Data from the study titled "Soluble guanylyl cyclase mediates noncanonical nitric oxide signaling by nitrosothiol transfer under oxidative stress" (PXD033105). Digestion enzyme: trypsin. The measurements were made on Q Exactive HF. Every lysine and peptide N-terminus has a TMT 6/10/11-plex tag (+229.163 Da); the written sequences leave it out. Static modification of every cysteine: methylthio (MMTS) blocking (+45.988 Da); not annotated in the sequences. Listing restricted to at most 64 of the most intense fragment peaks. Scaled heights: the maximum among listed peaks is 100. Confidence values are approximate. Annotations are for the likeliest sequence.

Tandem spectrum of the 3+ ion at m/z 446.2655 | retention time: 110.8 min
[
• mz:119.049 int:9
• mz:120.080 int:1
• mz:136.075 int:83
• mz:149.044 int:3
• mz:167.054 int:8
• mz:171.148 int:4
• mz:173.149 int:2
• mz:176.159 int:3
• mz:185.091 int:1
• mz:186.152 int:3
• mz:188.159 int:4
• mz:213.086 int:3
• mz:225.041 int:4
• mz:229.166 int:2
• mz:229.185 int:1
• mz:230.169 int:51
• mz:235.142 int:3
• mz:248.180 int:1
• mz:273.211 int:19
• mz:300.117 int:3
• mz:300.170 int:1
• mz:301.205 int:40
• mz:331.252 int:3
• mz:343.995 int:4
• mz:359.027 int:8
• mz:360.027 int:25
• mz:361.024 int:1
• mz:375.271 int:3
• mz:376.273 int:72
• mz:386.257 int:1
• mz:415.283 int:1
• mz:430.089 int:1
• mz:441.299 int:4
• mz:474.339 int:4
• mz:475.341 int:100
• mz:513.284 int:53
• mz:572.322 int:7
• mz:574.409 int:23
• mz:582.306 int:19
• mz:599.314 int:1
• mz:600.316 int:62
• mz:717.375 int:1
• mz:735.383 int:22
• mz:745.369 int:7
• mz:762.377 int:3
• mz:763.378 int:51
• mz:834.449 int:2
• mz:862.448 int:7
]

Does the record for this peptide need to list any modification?
No reportable modification.

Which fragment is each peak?
376.273 y1 +K
475.341 y2 +V
574.409 y3 +V
301.205 b1 +A
513.284 b3 +PD
600.316 b4 +S
763.378 b5 +Y
862.448 b6 +V
582.306 b4-18
745.369 b5-18
273.211 a1
572.322 a4
735.383 a5
834.449 a6
185.091 internal-PD-28
213.086 internal-PD
300.117 internal-PDS
136.075 imm(Y)
230.169 whole tag

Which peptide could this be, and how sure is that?
APDSYVVK
Reliability: firm

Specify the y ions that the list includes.
y1, y2 and y3.